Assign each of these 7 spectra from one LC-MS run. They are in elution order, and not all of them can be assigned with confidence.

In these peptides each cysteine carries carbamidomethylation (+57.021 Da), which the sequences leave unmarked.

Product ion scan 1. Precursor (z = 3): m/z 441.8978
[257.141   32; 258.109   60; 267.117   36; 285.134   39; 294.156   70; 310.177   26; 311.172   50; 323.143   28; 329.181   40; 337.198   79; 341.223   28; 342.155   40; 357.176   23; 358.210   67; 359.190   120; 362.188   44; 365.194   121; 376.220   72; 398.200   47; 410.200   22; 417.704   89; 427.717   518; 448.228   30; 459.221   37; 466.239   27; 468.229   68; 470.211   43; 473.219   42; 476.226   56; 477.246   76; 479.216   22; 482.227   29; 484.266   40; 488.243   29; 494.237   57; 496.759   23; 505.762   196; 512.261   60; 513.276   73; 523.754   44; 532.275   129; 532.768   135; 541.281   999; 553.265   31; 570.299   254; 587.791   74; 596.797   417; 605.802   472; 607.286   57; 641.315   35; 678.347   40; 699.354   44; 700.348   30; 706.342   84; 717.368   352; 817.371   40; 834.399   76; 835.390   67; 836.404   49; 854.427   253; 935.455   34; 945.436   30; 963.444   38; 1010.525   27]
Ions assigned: y_3 (376.220), y_4 (513.276), y_4^2 (257.141), y_5 (570.299), y_6 (717.368), y_6^2 (359.190), y_7 (854.427), y_7^2 (427.717), y_8^2 (477.246), y_9 (1010.525), y_9^2 (505.762), y_10^2 (541.281), y_11^2 (605.802), y_3-18 (358.210), y_6-18 (699.354), y_6-17 (700.348), y_9-18^2 (496.759), y_10-18^2 (532.275), y_10-17^2 (532.768), y_11-18^2 (596.797), int(EAG) (258.109), int(HF) (285.134), int(GVH) (294.156), int(GHQ) (323.143), int(HFG) (342.155), int(EAGV) (357.176), int(AGVH) (365.194), int(FGHQ) (470.211), int(HFGH) (479.216)
Possible peptides:
1) LEAGVHFGHQTK (prob. 0.99)

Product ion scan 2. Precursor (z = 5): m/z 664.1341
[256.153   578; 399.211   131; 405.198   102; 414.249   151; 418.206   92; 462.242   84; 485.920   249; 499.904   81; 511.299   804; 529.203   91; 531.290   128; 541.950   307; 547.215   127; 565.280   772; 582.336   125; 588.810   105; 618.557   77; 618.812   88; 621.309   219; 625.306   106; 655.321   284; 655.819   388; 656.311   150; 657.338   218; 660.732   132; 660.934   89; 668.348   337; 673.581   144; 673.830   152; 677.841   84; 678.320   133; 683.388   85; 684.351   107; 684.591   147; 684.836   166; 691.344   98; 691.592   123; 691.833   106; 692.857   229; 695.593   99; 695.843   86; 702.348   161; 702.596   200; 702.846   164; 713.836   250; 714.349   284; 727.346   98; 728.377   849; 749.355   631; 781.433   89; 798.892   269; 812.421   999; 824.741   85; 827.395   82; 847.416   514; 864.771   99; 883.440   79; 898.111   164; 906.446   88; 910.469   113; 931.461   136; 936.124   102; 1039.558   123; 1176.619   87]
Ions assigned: y_4 (414.249), y_5 (511.299), y_5^2 (256.153), y_6 (582.336), y_7 (683.388), y_13^2 (678.320), y_14^2 (713.836), y_15^2 (749.355), y_16^2 (798.892), y_17^2 (847.416), y_19^2 (931.461), y_22^3 (714.349), b_4 (399.211), b_6 (625.306), b_8 (827.395), b_10 (1039.558), b_11 (1176.619), b_11^2 (588.810), b_12^2 (657.338), b_13^2 (692.857), b_13^3 (462.242), b_14^2 (728.377), b_14^3 (485.920), b_16^2 (812.421), b_16^3 (541.950), b_28^3 (936.124), b_8-18^2 (405.198), b_13-17^2 (684.351), p-17^5 (660.732), p-17^5 iso1 (660.934)
Possible peptides:
1) RGQGPETTIVHHAAPAPVAASVGVEYTAPAAPR + a calcium ion in place of two protons (+37.947 Da) (site open) (prob. 0.90)

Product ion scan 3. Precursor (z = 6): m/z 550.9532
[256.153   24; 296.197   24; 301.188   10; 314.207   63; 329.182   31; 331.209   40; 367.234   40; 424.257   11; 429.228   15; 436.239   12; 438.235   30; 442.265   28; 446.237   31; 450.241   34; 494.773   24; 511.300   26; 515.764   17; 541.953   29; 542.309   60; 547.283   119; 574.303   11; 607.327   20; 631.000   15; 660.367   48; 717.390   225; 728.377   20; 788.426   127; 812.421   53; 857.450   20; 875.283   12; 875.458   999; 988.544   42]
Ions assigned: nothing assigned
Possible peptides: unknown

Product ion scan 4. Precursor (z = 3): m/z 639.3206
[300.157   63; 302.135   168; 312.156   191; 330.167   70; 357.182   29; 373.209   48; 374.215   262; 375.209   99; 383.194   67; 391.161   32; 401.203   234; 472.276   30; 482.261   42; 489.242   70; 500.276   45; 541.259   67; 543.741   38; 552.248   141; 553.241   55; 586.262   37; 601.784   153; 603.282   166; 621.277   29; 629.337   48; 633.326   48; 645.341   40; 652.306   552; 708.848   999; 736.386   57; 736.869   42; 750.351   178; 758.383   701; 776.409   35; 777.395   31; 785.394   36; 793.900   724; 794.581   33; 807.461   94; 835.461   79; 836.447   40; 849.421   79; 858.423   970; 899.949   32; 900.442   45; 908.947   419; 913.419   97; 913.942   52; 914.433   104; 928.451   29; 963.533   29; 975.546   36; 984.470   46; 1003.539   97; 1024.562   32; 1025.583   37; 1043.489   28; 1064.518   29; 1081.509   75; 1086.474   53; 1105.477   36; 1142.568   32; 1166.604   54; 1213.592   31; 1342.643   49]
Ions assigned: nothing assigned
Possible peptides: unknown

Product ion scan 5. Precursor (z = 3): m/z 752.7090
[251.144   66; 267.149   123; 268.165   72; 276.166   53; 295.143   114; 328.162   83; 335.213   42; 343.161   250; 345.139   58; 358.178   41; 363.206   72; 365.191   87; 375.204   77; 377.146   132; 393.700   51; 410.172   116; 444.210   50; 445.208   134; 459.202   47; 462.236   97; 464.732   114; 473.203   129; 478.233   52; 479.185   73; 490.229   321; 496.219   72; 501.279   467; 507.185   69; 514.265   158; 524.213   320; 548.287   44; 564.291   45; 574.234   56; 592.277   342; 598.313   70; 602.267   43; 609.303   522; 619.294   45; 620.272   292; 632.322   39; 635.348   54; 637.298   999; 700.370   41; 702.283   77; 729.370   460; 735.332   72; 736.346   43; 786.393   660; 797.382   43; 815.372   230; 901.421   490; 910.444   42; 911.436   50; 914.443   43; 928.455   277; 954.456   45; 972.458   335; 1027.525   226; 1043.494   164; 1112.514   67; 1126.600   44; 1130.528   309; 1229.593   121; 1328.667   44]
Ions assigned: y_2 (276.166), y_4 (501.279), y_4^2 (251.144), y_5 (632.322), y_6 (729.370), y_6^2 (365.191), y_7 (786.393), y_7^2 (393.700), y_8 (901.421), y_9 (972.458), y_10 (1043.494), y_11 (1130.528), y_12 (1229.593), y_13 (1328.667), b_4 (328.162), b_5 (459.202), b_6 (574.234), b_8 (702.283), b_9 (815.372), b_10 (928.455), b_11 (1027.525), b_12 (1126.600), y_9-18 (954.456), y_11-18 (1112.514), b_10-18 (910.444), b_10-17 (911.436), int(SAAD) (345.139)
Possible peptides:
1) GAAQMDGAILVVSAADGPMPQTR (prob. 0.99)

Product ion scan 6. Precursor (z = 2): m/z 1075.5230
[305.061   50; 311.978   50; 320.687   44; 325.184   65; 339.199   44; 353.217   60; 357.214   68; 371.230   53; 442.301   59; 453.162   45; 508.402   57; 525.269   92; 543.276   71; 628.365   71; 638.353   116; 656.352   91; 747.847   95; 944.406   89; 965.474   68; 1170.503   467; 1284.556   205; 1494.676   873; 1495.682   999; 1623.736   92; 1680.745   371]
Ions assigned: y_6 (944.406), y_8 (1170.503), y_9 (1284.556), y_11 (1494.676), y_11^2 (747.847), y_12 (1623.736), y_13 (1680.745), b_4 (371.230), b_7 (656.352), b_4-18 (353.217), b_7-18 (638.353), a_7 (628.365), int(PIN) (325.184), int(LGSV) (357.214), y_11 iso1 (1495.682)
Possible peptides:
1) LLGSVGEPINPEAW(ox)M(ox)WYR (prob. 0.15)
2) LLGSVGEPINPEAWM(ox)W(ox)YR (prob. 0.15)
3) something unlisted (prob. 0.70)
The fragments leave the site open.

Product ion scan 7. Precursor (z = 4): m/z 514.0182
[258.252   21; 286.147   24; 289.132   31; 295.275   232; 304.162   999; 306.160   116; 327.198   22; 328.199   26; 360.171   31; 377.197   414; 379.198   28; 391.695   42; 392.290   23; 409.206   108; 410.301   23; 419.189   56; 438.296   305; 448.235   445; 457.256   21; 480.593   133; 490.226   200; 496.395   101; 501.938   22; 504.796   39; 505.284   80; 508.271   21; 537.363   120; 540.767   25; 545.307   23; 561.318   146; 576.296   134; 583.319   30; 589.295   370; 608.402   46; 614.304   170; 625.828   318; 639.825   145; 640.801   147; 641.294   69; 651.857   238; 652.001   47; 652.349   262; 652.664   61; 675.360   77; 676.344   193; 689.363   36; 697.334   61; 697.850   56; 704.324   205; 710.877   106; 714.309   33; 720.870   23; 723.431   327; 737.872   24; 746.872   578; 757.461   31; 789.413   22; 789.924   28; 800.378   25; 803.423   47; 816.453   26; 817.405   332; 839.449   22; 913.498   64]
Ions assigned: y_2 (306.160), y_3 (377.197), y_4 (448.235), y_5 (561.318), y_6 (714.309), y_10^2 (540.767), y_15^2 (800.378), y_2-17 (289.132), y_3-17 (360.171)
Possible peptides:
1) VLLQDFTGVPAVVDLAAMR and a potassium ion in place of a proton (+37.956 Da), position not fixed by the fragments (prob. 0.40)
2) something unlisted (prob. 0.60)

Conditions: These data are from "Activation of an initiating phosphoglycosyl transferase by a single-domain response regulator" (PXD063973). This sample is of Myxococcus xanthus DK 1622 origin. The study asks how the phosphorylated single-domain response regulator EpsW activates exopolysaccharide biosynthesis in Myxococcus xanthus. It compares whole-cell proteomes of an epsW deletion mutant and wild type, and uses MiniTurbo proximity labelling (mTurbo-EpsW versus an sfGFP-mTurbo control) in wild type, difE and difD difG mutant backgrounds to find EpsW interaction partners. enzyme=trypsin. Measured on Orbitrap Exploris 480 (HCD).